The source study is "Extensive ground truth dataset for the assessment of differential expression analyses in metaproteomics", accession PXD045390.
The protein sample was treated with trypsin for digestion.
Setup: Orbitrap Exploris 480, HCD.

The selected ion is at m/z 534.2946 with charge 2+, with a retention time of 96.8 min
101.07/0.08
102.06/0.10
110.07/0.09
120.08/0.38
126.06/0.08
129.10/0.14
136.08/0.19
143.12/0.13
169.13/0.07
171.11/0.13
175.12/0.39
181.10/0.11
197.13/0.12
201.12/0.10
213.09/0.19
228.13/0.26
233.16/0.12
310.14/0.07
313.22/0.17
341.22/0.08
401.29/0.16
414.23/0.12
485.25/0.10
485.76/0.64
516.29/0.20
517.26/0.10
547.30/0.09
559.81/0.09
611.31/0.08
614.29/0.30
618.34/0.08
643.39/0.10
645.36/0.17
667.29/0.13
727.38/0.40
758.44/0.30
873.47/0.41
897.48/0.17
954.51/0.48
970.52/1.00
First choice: LGGLIEFYR (prob. 90%)
Formula: C51H78N12O13; Calculated mass: 1066.5811 Da; Precursor error: -6.1 ppm; Explained intensity: 41%; Cleavages seen: 7 of 8; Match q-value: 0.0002; Stretches of unproven order: F7-Y8
Interpreted peaks: 102.06 [immonium E], 120.08 [immonium F], 136.08 [immonium Y], 143.12 [a2], 171.11 [b2], 175.12 [y1], 228.13 [b3], 313.22 [a4], 341.22 [b4], 485.25 [y3], 614.29 [y4], 727.38 [y5], 897.48 [y7], 954.51 [y8]